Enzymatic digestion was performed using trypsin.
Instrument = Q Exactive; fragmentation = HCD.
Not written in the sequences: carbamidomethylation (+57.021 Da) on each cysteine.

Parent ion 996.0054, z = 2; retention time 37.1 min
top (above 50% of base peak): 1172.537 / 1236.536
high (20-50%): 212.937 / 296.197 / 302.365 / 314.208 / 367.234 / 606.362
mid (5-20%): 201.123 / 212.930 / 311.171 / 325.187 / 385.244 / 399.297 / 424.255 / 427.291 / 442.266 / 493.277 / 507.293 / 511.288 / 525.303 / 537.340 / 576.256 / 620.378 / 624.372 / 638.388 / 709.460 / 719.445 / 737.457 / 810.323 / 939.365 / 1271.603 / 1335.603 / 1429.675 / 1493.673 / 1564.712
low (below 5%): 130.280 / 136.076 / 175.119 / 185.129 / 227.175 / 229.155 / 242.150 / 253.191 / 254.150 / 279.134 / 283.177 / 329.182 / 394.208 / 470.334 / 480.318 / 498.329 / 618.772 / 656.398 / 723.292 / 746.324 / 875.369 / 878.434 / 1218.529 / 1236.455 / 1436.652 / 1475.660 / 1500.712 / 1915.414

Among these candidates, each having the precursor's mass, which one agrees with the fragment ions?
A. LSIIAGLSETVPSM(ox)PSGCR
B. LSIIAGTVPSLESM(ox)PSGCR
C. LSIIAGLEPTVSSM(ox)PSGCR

Chosen: B (LSIIAGTVPSLESM(ox)PSGCR). Per candidate, the matched b and y ions number 13 for A, 16 for B and 11 for C.

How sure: firm
Annotation:
175.119: y1
576.256: y5
723.292: y6
810.323: y7
939.365: y8
1236.536: y11
618.772: y11 2+
1335.603: y12
1436.652: y13
1493.673: y14
1564.712: y15
201.123: b2
314.208: b3
427.291: b4
498.329: b5
656.398: b7
746.324: y7-CH4SO
875.369: y8-CH4SO
1172.537: y11-CH4SO
1218.529: y11-H2O
1271.603: y12-CH4SO
1429.675: y14-CH4SO
1475.660: y14-H2O
1500.712: y15-CH4SO
296.197: b3-H2O
480.318: b5-H2O
537.340: b6-H2O
638.388: b7-H2O
737.457: b8-H2O
399.297: a4
470.334: a5
185.129: internal-IA
227.175: internal-II
242.150: internal-IAG
329.182: internal-AGTV
385.244: internal-SIIA